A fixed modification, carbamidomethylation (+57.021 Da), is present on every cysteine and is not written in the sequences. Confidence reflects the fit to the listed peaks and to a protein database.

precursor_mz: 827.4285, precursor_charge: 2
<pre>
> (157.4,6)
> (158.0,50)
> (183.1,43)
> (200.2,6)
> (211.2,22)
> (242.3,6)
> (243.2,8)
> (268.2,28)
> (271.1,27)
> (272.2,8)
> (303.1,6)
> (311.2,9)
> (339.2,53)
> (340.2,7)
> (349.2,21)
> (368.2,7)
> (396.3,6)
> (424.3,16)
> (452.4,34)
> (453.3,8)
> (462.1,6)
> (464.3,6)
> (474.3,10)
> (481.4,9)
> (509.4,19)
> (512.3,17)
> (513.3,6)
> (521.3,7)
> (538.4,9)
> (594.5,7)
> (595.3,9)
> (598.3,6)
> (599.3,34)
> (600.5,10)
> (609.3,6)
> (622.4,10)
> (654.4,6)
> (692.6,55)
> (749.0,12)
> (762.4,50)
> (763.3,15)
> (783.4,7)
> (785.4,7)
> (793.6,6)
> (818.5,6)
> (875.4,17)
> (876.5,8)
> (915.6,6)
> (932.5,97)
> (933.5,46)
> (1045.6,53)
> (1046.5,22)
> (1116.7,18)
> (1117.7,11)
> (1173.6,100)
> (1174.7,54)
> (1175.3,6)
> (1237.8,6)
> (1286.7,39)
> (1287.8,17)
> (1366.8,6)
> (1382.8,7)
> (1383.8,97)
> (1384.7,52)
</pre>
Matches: {"(+43.01)-NIPLGAIGIYSYSDK": 0.85}
Monoisotopic mass: 1652.8410 Da; Error: +0.9 ppm; Intensity explained: 71%; Cleavages seen: 12 of 14; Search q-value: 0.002
Ion assignments: 1173.6 (y11); 1383.8 (y13); 932.5 (y8); 692.6 (y13^2+); 1174.7 (y11 iso1); 1045.6 (y9); 1384.7 (y13 iso1); 158.0 (b1); 762.4 (y6); 933.5 (y8 iso1); 1286.7 (y12); 599.3 (y5); 271.1 (b2); 1046.5 (y9 iso1); 349.2 (y3); 1116.7 (y10); 875.4 (y7); 512.3 (y4); 763.3 (y6 iso1); 749.0 (y14^2+); 1117.7 (y10 iso1); 538.4 (b5); 481.4 (b4); 243.2 (a2); 876.5 (y7 iso1); 368.2 (b3); 521.3 (b5-NH3); 818.5 (precursor-H2O^2+); 464.3 (b4-NH3); 609.3 (b6); 1366.8 (y13-NH3); 513.3 (y4 iso1); 915.6 (y8-NH3)

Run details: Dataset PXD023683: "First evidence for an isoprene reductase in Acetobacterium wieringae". Sample conditions: organism: enrichment culture (Acetobacterium wieringae and Comamonas sp.); material: cells; medium: H2/bicarbonate minimal medium; treatment: isoprene; time: 10 days. The proteins were cleaved with trypsin. MS instrument: Orbitrap Fusion Lumos | fragmentation: HCD. Fragments were measured at unit resolution, so match them within 0.5 m/z.